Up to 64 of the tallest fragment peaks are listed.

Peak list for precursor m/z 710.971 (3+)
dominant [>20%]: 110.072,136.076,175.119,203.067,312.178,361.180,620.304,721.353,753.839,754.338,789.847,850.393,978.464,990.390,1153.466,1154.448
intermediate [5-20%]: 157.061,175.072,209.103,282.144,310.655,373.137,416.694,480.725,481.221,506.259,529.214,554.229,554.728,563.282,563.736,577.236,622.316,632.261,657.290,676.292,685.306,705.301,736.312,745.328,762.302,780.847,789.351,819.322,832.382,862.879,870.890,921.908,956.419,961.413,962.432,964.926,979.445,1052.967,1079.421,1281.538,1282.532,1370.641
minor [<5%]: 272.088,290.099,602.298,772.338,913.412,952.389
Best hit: SDSTYAHGNGYQETGGGHHR (0.90)
Formula: C87H123N31O33; Calculated mass: 2129.8900 Da; Matched intensity: 85%; Bond coverage: 16 of 19; Protein match: E3 ubiquitin-protein ligase ZNRF1 (ZNRF1, Q8ND25); Residues: 93-112; Species: Homo sapiens; Observed mass: 2129.891 Da
Annotation:
- 110.072: Imm-H
- 136.076: Imm-Y
- 175.072: a2+
- 175.119: y1+
- 203.067: b2+
- 209.103: AH internal
- 272.088: b3-H2O+
- 282.144: y5++
- 290.099: b3+
- 310.655: y6++
- 312.178: y2+
- 361.180: y7++
- 373.137: b4-H2O+
- 416.694: y8-H2O++
- 480.725: y9-H2O++
- 481.221: y9-NH3++
- 506.259: y4+
- 563.282: y5+
- 577.236: b11++
- 620.304: y6+
- 632.261: b12-H2O++
- 676.292: y13-H2O++
- 685.306: y13++
- 705.301: precursor-NH3+++
- 721.353: y7+
- 745.328: y14-NH3++
- 753.839: y14++
- 754.338: y14++ M+1
- 762.302: b7+
- 780.847: y15-NH3++
- 789.351: y15++
- 789.847: y15++ M+1
- 819.322: b8+
- 832.382: y8-H2O+
- 850.393: y8+
- 870.890: y16++
- 956.419: y18-NH3++
- 961.413: y9-NH3+
- 964.926: y18++
- 978.464: y9+
- 990.390: b10+
- 1153.466: b11+

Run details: The material is from Homo sapiens. The technique used to fragment the peptides was HCD.